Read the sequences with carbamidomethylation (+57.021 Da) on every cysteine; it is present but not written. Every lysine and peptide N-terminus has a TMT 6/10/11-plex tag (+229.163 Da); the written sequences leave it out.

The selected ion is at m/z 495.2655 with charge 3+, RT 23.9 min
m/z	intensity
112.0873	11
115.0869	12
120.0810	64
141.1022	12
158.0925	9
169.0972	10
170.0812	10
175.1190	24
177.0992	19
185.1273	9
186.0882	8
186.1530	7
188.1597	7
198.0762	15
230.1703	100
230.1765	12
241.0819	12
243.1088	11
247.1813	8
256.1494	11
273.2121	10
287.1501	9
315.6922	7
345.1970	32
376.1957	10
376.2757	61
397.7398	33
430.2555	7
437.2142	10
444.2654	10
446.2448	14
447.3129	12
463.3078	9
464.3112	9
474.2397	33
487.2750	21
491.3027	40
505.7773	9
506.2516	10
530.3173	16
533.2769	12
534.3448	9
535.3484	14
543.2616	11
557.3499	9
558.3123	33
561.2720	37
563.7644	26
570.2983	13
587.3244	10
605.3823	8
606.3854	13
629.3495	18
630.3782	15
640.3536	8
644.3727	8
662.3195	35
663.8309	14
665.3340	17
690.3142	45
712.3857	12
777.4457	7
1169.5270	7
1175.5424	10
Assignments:
| m/z | ion |
|---|---|
| 112.0873 | Imm-R-NH3 |
| 120.0810 | Imm-F |
| 230.1703 | whole tag |
| 315.6922 | y3-NH3++ |
| 345.1970 | b1 |
| 376.2757 | y1 |
| 397.7398 | y4++ |
| 446.2448 | a2 |
| 474.2397 | b2 |
| 491.3027 | y2 |
| 505.7773 | y6++ |
| 533.2769 | a3 |
| 543.2616 | b3-H2O |
| 561.2720 | b3 |
| 570.2983 | y7++ |
| 630.3782 | y3-NH3 |
| 662.3195 | a4 |
| 690.3142 | b4 |
| 777.4457 | y4-NH3 |
Best match: DESEFRDK
Chance of being right: 99%
Formula: C58[13C]8H104N14[15N]2O22 | Error: +1.8 ppm | Share of listed intensity explained: 52% | Cleavages seen: 6 of 7 | Source protein: Integrin alpha-V (ITGAV, P06756) | Residues: 574-581 | Organism: Homo sapiens | Order taken from the database: F5-R6

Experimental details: The sample was sourced from Homo sapiens. Digestion protease: trypsin. Spectra from Q Exactive HF, fragmentation method HCD.